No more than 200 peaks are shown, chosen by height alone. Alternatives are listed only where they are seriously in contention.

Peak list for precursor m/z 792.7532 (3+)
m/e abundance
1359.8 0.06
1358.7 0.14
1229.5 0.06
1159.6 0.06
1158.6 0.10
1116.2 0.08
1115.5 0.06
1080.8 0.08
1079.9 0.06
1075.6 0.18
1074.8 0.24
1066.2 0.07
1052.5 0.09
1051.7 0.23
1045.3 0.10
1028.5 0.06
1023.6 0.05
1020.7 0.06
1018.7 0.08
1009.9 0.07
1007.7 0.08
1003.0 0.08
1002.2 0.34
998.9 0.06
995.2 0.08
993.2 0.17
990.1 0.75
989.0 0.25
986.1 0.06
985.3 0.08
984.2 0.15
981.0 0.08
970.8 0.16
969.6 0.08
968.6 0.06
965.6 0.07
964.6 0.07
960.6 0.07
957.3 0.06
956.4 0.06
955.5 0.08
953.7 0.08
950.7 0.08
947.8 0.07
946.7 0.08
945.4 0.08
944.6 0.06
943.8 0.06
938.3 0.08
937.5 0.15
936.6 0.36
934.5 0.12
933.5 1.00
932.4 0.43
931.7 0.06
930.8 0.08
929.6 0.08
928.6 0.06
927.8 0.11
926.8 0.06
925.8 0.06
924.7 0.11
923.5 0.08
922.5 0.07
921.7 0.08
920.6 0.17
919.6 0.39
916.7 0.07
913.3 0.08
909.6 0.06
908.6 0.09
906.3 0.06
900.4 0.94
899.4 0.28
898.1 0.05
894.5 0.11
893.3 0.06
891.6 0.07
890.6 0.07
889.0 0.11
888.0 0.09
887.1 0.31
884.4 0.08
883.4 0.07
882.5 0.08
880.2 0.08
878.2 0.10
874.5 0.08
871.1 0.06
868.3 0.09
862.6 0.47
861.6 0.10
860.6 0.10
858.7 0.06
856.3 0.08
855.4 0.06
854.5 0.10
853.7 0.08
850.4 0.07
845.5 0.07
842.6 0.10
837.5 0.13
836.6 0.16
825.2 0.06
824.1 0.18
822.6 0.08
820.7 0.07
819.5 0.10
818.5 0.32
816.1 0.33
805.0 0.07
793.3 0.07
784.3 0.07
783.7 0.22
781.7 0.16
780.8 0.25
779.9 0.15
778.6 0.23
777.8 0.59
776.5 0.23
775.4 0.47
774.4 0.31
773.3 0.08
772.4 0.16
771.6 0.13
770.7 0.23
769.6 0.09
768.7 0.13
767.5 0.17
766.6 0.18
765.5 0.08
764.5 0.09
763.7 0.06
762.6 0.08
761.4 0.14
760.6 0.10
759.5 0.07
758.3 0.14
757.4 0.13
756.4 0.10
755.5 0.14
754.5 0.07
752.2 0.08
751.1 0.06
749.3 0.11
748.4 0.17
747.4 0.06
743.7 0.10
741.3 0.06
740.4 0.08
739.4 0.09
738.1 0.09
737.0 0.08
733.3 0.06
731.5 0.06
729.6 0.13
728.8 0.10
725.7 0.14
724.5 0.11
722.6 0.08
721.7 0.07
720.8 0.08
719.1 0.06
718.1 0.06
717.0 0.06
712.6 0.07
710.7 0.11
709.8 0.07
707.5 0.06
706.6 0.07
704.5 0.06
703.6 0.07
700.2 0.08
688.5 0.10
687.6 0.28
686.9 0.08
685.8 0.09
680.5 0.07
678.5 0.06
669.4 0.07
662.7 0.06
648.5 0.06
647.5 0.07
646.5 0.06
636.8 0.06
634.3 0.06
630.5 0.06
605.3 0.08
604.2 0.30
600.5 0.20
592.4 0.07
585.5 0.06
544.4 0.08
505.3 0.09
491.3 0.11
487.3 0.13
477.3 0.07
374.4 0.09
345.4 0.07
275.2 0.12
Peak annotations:
y_9 919.6
y_17^2 936.6
b_17^2 1002.2
y_8 818.5
y_16^2 887.1
b_5 604.2
y_7 687.6
y_19^2 1074.8
b_18^2 1051.7
y_6 600.5
y_18^2 or b_17-18^2 993.2
y_9+i 920.6
b_11 1358.7
y_5 487.3
b_12^2 729.6
y_3 275.2
b_15^2 889.0
y_8+i 819.5
b_9 1158.6
y_7+i 688.5
y_4 374.4
b_4 505.3
b_7 882.5
b_5+i 605.3
y_10 1018.7
b_9+i 1159.6
b_11+i 1359.8
Peptide call: IDYLVYDYLAEVTMSLLVGAK, very high
Calculated monoisotopic mass: 2375.2334 Da
Share of listed intensity explained: 19%
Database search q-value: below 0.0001
Precursor neutral mass: 2375.238 Da
Order not fixed by the main ion series: I1-D2, Y3-L4, Y6-D7, Y8-L9, A10-E11, G19-K21

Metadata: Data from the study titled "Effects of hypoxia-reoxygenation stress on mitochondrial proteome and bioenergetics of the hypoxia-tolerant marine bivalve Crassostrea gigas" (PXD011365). Sample source (organism): Magallana gigas. Sample conditions: material: gill mitochondria; extract: phosphoprotein-enriched mitochondrial proteins. The proteins underwent trypsin digestion. Fragment masses are of low resolution, good to about 0.5 m/z.